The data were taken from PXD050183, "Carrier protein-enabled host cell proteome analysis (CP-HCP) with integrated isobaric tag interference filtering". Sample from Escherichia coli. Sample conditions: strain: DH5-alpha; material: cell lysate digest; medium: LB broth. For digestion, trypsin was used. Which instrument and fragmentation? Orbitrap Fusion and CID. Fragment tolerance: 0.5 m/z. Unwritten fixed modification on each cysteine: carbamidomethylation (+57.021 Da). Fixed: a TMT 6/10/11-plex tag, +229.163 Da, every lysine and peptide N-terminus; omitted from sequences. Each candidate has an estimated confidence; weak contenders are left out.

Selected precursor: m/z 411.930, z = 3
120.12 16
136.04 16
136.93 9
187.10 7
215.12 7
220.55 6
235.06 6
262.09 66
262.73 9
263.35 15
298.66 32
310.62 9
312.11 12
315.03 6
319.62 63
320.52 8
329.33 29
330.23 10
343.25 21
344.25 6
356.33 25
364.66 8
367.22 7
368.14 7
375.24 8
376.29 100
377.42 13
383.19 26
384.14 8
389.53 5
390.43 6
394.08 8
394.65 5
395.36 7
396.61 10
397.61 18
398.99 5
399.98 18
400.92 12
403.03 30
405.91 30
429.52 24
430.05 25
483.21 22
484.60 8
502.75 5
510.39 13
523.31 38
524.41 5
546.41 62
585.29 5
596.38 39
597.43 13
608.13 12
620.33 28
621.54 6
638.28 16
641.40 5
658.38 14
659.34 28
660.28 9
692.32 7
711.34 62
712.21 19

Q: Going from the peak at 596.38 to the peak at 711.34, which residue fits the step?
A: Gap 114.96: aspartate (D), residue mass 115.03.

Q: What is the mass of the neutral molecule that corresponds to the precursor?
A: Neutral mass = 3 × (m/z − 1.00728) = 1232.768 Da.

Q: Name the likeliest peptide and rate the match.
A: VPGLDFK
Probability: 95%

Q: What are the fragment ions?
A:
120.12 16 immonium F
136.04 16 ?
136.93 9 ?
187.10 7 ?
215.12 7 ?
220.55 6 ?
235.06 6 ?
262.09 66 y2^2
262.73 9 ?
263.35 15 ?
298.66 32 b4^2
310.62 9 ?
312.11 12 ?
315.03 6 ?
319.62 63 y3^2
320.52 8 ?
329.33 29 b1
330.23 10 ?
343.25 21 ?
344.25 6 ?
356.33 25 b5^2
364.66 8 ?
367.22 7 ?
368.14 7 ?
375.24 8 ?
376.29 100 y1
377.42 13 y1 M+1
383.19 26 ?
384.14 8 ?
389.53 5 ?
390.43 6 ?
394.08 8 ?
394.65 5 ?
395.36 7 ?
396.61 10 ?
397.61 18 ?
398.99 5 ?
399.98 18 ?
400.92 12 ?
403.03 30 ?
405.91 30 precursor-H2O^3
429.52 24 ?
430.05 25 b6^2
483.21 22 b3
484.60 8 ?
502.75 5 ?
510.39 13 ?
523.31 38 y2
524.41 5 y2 M+1
546.41 62 ?
585.29 5 ?
596.38 39 b4
597.43 13 b4 M+1
608.13 12 ?
620.33 28 y3-H2O
621.54 6 ?
638.28 16 y3
641.40 5 ?
658.38 14 ?
659.34 28 ?
660.28 9 ?
692.32 7 ?
711.34 62 b5
712.21 19 b5 M+1

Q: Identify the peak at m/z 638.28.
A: For m/z 638.28, the assignment is y3: the last 3 residues (DFK), charge 1+.